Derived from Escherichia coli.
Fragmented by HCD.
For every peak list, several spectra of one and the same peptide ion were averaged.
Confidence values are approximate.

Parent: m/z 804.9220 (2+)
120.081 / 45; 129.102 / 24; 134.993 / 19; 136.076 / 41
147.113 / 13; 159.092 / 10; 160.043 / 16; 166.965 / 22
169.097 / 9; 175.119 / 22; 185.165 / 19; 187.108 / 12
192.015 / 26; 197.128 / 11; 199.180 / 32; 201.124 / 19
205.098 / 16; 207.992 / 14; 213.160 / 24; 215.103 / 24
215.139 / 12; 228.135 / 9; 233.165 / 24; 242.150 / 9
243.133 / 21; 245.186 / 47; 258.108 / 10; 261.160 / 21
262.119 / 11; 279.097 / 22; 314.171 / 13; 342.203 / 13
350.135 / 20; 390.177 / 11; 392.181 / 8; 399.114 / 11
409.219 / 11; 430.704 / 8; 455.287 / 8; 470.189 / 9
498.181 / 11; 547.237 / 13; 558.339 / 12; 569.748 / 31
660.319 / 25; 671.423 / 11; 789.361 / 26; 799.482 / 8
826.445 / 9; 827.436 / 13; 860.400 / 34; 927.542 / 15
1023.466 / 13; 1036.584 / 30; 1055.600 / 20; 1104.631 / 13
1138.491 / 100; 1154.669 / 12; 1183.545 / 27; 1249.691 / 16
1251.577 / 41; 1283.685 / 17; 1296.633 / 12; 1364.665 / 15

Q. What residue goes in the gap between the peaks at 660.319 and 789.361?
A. The separation is 129.042, consistent with glutamate (E) at residue mass 129.043.

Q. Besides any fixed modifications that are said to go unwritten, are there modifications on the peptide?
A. The answer is no.

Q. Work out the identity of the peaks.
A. 245.19 -> y2 +LL, 547.24 -> b5, 660.32 -> b6 +L, 789.36 -> b7 +E, 860.40 -> b8 +A, 430.70 -> b8(2+), 1023.47 -> b9 +Y, 1138.49 -> b10 +D, 569.75 -> b10(2+), 1251.58 -> b11 +I, 1364.67 -> b12 +L, 314.17 -> int(LEA), 342.20 -> int(DIL), 350.14 -> int(AYD), 392.18 -> int(YDI), 455.29 -> int(DILL), 136.08 -> imm. Y

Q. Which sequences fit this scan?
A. {"SSKEDLEAYDILLL": "99%"}